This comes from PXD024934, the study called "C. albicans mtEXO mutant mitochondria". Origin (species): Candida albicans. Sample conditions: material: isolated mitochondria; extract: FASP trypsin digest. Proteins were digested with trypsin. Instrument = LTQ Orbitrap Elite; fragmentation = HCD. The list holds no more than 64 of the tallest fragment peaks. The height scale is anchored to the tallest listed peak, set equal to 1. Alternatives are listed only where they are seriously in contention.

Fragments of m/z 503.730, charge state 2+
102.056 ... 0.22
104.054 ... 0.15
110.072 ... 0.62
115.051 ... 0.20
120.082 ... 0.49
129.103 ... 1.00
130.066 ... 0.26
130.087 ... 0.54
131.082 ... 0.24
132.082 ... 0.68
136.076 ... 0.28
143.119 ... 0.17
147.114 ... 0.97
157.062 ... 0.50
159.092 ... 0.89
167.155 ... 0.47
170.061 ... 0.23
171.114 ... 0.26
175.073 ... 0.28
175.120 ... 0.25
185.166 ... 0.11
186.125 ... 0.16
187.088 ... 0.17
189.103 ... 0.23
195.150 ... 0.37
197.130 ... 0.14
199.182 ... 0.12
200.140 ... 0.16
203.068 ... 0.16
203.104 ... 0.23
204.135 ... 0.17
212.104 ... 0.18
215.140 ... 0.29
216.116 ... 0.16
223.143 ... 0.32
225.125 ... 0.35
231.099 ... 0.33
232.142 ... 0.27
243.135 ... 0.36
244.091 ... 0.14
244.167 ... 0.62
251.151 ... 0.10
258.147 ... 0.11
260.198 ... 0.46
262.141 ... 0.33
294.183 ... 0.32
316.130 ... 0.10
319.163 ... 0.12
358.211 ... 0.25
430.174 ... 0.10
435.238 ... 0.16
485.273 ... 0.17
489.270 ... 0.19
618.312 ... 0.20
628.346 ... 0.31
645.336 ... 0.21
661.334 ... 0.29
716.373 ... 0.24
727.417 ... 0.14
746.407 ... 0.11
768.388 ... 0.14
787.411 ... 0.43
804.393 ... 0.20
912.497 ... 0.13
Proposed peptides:
1. SDWENIDK, near certain
Mods: none
Backbone bonds with an ion: 5 of 7
Protein's organism: Candida albicans
Annotation: {"imm E": 102.056, "y1-H2O": 129.103, "y1-NH3": 130.087, "y1": 147.114, "imm W": 159.092, "a2": 175.073, "b2": 203.068, "y2": 262.141, "internal WEN": 430.174, "y4": 489.270, "y5": 618.312, "y6": 804.393}